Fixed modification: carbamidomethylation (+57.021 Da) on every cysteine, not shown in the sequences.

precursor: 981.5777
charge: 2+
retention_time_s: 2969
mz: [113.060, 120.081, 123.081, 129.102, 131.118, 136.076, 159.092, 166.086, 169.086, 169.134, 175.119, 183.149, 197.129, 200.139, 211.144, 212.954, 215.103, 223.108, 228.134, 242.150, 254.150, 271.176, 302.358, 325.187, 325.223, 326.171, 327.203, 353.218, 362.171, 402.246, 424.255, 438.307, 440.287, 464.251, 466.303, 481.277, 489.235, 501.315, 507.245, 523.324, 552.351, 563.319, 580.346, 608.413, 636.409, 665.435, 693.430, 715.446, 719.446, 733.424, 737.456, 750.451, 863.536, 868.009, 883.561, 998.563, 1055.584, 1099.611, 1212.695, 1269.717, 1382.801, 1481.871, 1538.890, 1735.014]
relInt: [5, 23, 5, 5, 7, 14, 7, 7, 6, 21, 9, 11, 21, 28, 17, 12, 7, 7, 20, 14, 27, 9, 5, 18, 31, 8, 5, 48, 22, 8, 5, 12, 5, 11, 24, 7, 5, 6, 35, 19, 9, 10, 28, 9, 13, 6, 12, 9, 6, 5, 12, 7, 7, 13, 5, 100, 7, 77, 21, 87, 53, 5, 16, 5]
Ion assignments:
- 169.13: internal-PV-CO
- 175.12: y1
- 183.15: internal-LP-CO
- 197.13: internal-PV
- 200.14: a2
- 211.14: internal-LP
- 228.13: b2
- 254.15: internal-PVG
- 271.18: y2-NH3
- 325.19: b3
- 327.20: internal-IVN
- 353.22: internal-PVGV
- 402.25: y3
- 424.26: b4
- 440.29: internal-IVNL
- 464.25: b5-NH3
- 466.30: internal-PVGVL
- 481.28: b5
- 501.32: y4
- 523.32: internal-PVGVLG
- 552.35: a6
- 563.32: b6-NH3
- 580.35: b6
- 665.44: a7
- 693.43: b7
- 715.45: y6
- 733.42: b8-NH3
- 750.45: b8
- 863.54: b9
- 868.01: y17++
- 998.56: y9
- 1099.61: y10
- 1212.70: y11
- 1269.72: y12
- 1382.80: y13
- 1481.87: y14
- 1538.89: y15
- 1735.01: y17
Possible sequences:
* NLPVGVLGITPGETIVNLR (99%)
Modified residues: none | Theoretical neutral mass: 1961.1310 Da | Explained intensity: 73% | Organism: Legionella pneumophila | Observed mass: 1961.141 Da

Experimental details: Sample: Legionella pneumophila. Enzymatic digestion was performed using trypsin. Spectra were recorded on Q Exactive using HCD fragmentation.